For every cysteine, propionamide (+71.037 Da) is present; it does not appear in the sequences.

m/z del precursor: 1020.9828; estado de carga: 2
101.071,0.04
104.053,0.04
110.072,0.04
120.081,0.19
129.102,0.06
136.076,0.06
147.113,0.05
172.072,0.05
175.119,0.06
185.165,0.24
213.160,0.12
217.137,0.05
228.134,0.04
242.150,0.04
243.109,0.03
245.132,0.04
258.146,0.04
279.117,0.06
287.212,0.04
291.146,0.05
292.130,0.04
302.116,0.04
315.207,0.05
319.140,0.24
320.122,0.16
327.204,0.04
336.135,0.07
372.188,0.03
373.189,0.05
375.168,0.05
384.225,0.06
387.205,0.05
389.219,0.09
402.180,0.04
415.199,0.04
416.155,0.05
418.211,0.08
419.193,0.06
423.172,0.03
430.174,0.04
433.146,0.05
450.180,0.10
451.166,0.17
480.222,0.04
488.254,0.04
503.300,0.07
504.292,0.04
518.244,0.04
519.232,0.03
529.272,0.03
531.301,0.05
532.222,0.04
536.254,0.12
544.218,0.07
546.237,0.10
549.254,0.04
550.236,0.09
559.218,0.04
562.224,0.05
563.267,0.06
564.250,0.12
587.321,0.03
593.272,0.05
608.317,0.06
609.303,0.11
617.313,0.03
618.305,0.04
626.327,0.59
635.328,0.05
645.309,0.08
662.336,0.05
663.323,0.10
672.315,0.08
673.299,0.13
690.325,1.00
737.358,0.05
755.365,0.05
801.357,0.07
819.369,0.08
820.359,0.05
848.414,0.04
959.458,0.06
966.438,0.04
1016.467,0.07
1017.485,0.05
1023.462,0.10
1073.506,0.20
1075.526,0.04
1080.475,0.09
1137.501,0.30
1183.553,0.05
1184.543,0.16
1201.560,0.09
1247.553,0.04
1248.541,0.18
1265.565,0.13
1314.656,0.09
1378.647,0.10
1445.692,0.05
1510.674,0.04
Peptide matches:
#1 VIDGFMIQGGGFEPGM(+15.99)NQK | likely
#2 VINGFMIQGGGFEPGM(+15.99)NQK at M+1 | unlikely
Observed mass: 2039.951 Da
Fragment ions (first sequence): y1 +K (147.113), y3 +NQ (389.219), y4 +M(+15.99) (536.254), y5 +G (593.272), y6 +P (690.325), y7 +E (819.369), y8 +F (966.438), y9 +G (1023.462), y10 +G (1080.475), y11 +G (1137.501), y12 +Q (1265.565), y13 +I (1378.647), b2 +VI (213.160), b6 (663.323), b11 (1075.526), y1-H2O (129.102), y2-NH3 (258.146), y3-NH3 (372.188), y4-H2O (518.244), y5-CH4SO (529.272), y6-CH4SO (626.327), y6-NH3 (673.299), y7-CH4SO (755.365), y7-H2O (801.357), y9-CH4SO (959.458), y11-CH4SO (1073.506), y12-CH4SO (1201.560), y12-H2O (1247.553), y12-NH3 (1248.541), y14-CH4SO (1445.692), b6-H2O (645.309), a2 (185.165), a6 (635.328), internal GGG (172.072), internal MI-CO (217.137), internal IQ (242.150), internal NQ (243.109), internal MI (245.132), internal FM (279.117), internal PGM(+15.99) (302.116), internal GGGF (319.140), internal DGF (320.122), internal MIQ (373.189), internal DGFM (451.166), internal PGM(+15.99)NQ (544.218), Q immonium (101.071), M immonium (104.053), F immonium (120.081)

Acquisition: Digestion enzyme: trypsin. The instrument used was Q Exactive.